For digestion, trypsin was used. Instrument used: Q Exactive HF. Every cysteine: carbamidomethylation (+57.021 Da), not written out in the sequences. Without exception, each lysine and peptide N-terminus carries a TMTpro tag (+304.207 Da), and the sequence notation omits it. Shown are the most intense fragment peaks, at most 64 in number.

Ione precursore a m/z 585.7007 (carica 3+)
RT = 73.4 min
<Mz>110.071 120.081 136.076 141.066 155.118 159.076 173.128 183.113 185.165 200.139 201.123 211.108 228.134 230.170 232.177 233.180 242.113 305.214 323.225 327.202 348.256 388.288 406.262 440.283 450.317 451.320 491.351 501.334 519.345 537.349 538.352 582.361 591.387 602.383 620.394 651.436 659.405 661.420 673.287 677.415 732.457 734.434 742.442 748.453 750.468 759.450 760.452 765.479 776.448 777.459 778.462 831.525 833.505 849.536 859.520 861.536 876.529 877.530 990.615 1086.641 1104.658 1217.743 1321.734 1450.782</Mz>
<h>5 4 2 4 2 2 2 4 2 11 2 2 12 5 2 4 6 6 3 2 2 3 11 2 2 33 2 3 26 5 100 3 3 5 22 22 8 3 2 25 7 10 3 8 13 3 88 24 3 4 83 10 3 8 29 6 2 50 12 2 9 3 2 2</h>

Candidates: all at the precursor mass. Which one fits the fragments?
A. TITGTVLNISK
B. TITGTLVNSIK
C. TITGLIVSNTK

The answer is A, TITGTVLNISK.

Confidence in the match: 99%
What each peak is:
y2 538.352
b5-H2O 760.452
b5 778.462
b6 877.530
y1 451.320
b6-H2O 859.520
b2 519.345
b4 677.415
y4 765.479
b3 620.394
y3 651.436
a5 750.468
int. LN 228.134
b7 990.615
int. LN-CO 200.139
b1 406.262
b8 1104.658
y4-NH3 748.453
b4-H2O 659.405
a6 849.536
tag ion 305.214
y5-NH3 861.536
b3-H2O 602.383
int. TV-H2O 183.113
int. TG-H2O 141.066
b9 1217.743
b2-H2O 501.334
int. TV 201.123
int. TV-CO 173.128
b8-H2O 1086.641
a2 491.351
int. TG 159.076
int. VLN 327.202
int. VLNI 440.283